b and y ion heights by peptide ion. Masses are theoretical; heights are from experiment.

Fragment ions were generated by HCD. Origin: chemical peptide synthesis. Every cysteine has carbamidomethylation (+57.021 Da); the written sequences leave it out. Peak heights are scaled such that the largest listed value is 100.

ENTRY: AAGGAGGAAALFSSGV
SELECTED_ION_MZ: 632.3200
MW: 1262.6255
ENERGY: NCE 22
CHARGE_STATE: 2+
mz,Rel. Int. [%],annotation
118.086,27.4,y1
143.081,7.4,b2
175.108,92.6,y2
257.124,11.6,b4
262.140,89.5,y3
328.162,30.5,b5
349.172,100.0,y4
385.183,5.3,b6
442.204,7.4,b7
496.240,91.6,y5
513.242,24.2,b8
584.279,40.0,b9
609.324,52.6,y6
655.316,50.5,b10
680.361,26.3,y7
751.398,20.0,y8
768.400,100.0,b11
915.468,87.4,b12
936.479,10.5,y11
1002.500,46.3,b13
1089.532,22.1,b14
1146.554,23.2,b15

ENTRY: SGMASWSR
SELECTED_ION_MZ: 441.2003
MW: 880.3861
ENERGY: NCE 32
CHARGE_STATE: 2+
mz,Rel. Int. [%],annotation
145.061,9.0,b2
175.119,6.0,y1
262.151,7.0,y2
276.101,15.0,b3
347.138,2.0,b4
369.174,1.0,y6²⁺
448.230,16.0,y3
535.262,66.0,y4
606.299,100.0,y5
737.340,18.0,y6
794.361,10.0,y7

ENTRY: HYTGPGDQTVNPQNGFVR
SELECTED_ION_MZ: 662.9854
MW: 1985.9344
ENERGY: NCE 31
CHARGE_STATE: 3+
mz,Rel. Int. [%],annotation
175.119,11.0,y1
274.187,7.0,y2
278.629,1.0,b5²⁺
301.130,17.0,b2
307.140,2.0,b6²⁺
364.654,11.0,b7²⁺
402.177,6.0,b3
409.219,39.0,y7²⁺
421.256,2.0,y3
428.683,3.0,b8²⁺
459.199,17.0,b4
466.241,6.0,y8²⁺
478.277,9.0,y4
479.207,20.0,b9²⁺
556.251,2.0,b5
592.320,25.0,y5
613.273,17.0,b6
720.379,10.0,y6
728.300,23.0,b7
817.432,100.0,y7
856.358,18.0,b8
925.445,1.0,y17²⁺
931.474,80.0,y8
957.406,21.0,b9
1030.543,14.0,y9
1056.474,7.0,b10
1131.591,5.0,y10
1170.517,9.0,b11

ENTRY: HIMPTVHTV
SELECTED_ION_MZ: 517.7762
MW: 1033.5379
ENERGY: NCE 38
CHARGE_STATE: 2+
mz,Rel. Int. [%],annotation
110.071,100.0,Imm-H
118.086,3.0,y1
219.134,6.0,y2
251.150,30.0,b2
290.649,1.0,b5²⁺
356.193,13.0,y3
382.191,11.0,b3
408.713,3.0,b7²⁺
455.261,1.0,y4
459.237,1.0,b8²⁺
580.291,3.0,b5
653.362,4.0,y6
679.360,11.0,b6
784.402,3.0,y7

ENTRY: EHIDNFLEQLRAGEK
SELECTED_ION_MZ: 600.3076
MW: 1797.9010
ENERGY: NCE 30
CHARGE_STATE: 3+
mz,Rel. Int. [%],annotation
147.113,19.0,y1
267.109,54.0,b2
276.155,8.0,y2
333.177,5.0,y3
380.193,14.0,b3
401.233,8.0,y7²⁺
404.214,6.0,y4
465.754,11.0,y8²⁺
495.220,2.0,b4
522.296,11.0,y9²⁺
560.315,11.0,y5
595.830,13.0,y10²⁺
609.263,10.0,b5
652.852,28.0,y11²⁺
673.399,20.0,y6
698.354,2.0,b11²⁺
710.365,85.0,y12²⁺
733.873,2.0,b12²⁺
756.331,20.0,b6
762.384,4.0,b13²⁺
766.907,100.0,y13²⁺
801.458,23.0,y7
826.905,9.0,b14²⁺
835.436,1.0,y14²⁺
869.415,5.0,b7
930.500,39.0,y8
998.458,1.0,b8
1043.584,13.0,y9
1190.653,1.0,y10

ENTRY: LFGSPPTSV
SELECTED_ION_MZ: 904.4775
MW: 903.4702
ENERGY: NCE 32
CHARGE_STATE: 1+
mz,Rel. Int. [%],annotation
261.160,2.0,b2
403.219,10.0,y4
500.271,100.0,y5
502.266,2.0,b5
587.304,2.0,y6

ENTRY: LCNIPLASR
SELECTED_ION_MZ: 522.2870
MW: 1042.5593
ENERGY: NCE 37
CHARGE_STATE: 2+
mz,Rel. Int. [%],annotation
175.119,7.0,y1
262.151,3.0,y2
272.166,2.0,y5²⁺
274.122,31.0,b2
333.188,4.0,y3
388.165,18.0,b3
446.272,4.0,y4
501.249,1.0,b4
543.325,100.0,y5
656.409,10.0,y6
770.452,39.0,y7
930.483,7.0,y8

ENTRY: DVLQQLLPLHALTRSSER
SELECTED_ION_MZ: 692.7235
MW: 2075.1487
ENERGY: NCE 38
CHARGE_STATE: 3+
mz,Rel. Int. [%],annotation
175.119,25.0,y1
215.103,49.0,b2
328.187,10.0,b3
456.245,4.0,b4
460.251,3.0,y8²⁺
478.226,6.0,y4
528.781,11.0,y9²⁺
584.304,3.0,b5
585.323,4.0,y10²⁺
633.849,100.0,y11²⁺
690.391,46.0,y12²⁺
746.933,46.0,y13²⁺
810.963,50.0,y14²⁺
848.458,3.0,y7
874.992,25.0,y15²⁺
919.496,4.0,y8
931.534,9.0,y16²⁺
1056.554,2.0,y9
1266.691,5.0,y11

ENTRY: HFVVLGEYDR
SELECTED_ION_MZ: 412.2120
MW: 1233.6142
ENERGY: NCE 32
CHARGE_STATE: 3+
mz,Rel. Int. [%],annotation
175.119,45.0,y1
227.108,2.0,y3²⁺
285.135,61.0,b2
290.146,17.0,y2
384.203,66.0,b3
453.209,53.0,y3
483.271,78.0,b4
582.252,15.0,y4
596.355,3.0,b5
639.273,100.0,y5
653.377,5.0,b6
752.357,9.0,y6

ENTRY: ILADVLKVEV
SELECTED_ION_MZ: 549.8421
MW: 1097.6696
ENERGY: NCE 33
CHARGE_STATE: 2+
mz,Rel. Int. [%],annotation
118.086,9.0,y1
227.175,100.0,b2
247.129,3.0,y2
298.213,7.0,b3
346.197,4.0,y3
413.239,10.0,b4
474.292,47.0,y4
512.308,16.0,b5
587.376,29.0,y5
625.392,4.0,b6
686.445,12.0,y6
753.487,4.0,b7
801.472,24.0,y7
852.555,7.0,b8
872.509,57.0,y8
981.598,6.0,b9
985.593,13.0,y9

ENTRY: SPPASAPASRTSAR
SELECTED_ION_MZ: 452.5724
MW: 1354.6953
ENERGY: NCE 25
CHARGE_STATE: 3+
mz,Rel. Int. [%],annotation
185.092,9.0,b2
502.268,5.0,y10²⁺
537.786,8.0,y11²⁺
586.313,100.0,y12²⁺